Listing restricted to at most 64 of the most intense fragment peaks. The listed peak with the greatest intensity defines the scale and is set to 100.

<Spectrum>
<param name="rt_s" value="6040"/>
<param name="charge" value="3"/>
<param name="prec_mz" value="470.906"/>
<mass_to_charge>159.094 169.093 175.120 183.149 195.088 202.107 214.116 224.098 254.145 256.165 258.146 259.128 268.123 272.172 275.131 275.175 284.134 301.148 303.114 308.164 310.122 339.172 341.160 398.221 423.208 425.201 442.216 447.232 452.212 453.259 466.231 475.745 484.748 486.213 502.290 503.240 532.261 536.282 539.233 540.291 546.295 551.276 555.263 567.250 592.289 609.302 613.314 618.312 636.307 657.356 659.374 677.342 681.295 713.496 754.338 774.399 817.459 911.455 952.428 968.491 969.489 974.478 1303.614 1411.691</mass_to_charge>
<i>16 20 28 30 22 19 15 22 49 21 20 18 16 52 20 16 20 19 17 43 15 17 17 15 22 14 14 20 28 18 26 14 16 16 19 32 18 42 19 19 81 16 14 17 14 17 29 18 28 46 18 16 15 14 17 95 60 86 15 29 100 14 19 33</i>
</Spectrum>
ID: ANGSLGHDIHHPR (high, 99%)
Modified residues: none; Chemical formula: C59H91N23O18; Calculated monoisotopic mass: 1409.6912 Da; Bond coverage: 8 of 12; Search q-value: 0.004; Order not shown by the fragments: A1-N2, G3-L5
Peak identities: y1 at 175.120 | y2 at 272.172 | y4 at 546.295 | y5 at 659.374 | y6 at 774.399 | y7 at 911.455 | y8 at 968.491 | y8++ at 484.748 | y11++ at 613.314 | y7-H2O++ at 447.232 | y8-H2O++ at 475.745 | int(GSL) at 258.146 | int(HDIH) at 503.240

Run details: Digestion protease: trypsin. Spectrometer: impact II.